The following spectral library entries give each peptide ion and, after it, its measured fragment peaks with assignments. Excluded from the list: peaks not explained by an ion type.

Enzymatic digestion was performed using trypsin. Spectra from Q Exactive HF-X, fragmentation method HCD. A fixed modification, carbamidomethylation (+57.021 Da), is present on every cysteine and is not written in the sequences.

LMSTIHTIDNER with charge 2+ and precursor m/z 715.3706
110.0730, int 16 "immonium H"
175.1214, int 17 "y(1)"
217.1398, int 39 "a(2)"
245.1351, int 26 "b(2)"
415.2064, int 33 "b(4)-H2O"
418.2101, int 28 "y(3)"
442.7206, int 35 "y(7) 2+"
528.2916, int 15 "b(5)-H2O"
593.3046, int 43 "y(10) 2+"
646.3246, int 23 "y(5)"
658.8257, int 25 "y(11) 2+"
706.3654, int 32 "prec-H2O 2+"
747.3729, int 60 "y(6)"
884.4335, int 100 "y(7)"
997.5221, int 17 "y(8)"
1185.5994, int 29 "y(10)"
Estimated probability: 0.99

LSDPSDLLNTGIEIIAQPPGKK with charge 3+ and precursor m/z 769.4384
101.0727, int 9 "immonium Q"
129.1039, int 11 "y(1)-H2O"
147.1148, int 15 "y(1)"
173.1311, int 24 "a(2)"
183.1154, int 15 "b(2)-H2O"
201.1260, int 25 "b(2)"
298.1443, int 23 "b(3)-H2O"
300.1244, int 12 "internal SDP"
380.2346, int 14 "internal PPGK"
413.2058, int 9 "b(4)"
526.3436, int 100 "y(5)"
637.3726, int 9 "y(6)-NH3"
654.4012, int 9 "y(6)"
664.3875, int 17 "y(19) 3+"
725.4446, int 36 "y(7)"
728.3517, int 11 "b(7)"
789.9809, int 13 "y(15) 2+"
838.5280, int 33 "y(8)"
951.6144, int 14 "y(9)"
996.0797, int 30 "y(19) 2+"
1080.6528, int 20 "y(10)"
1250.7587, int 10 "y(12)"
1465.8541, int 9 "y(14)"
Estimated probability: 0.99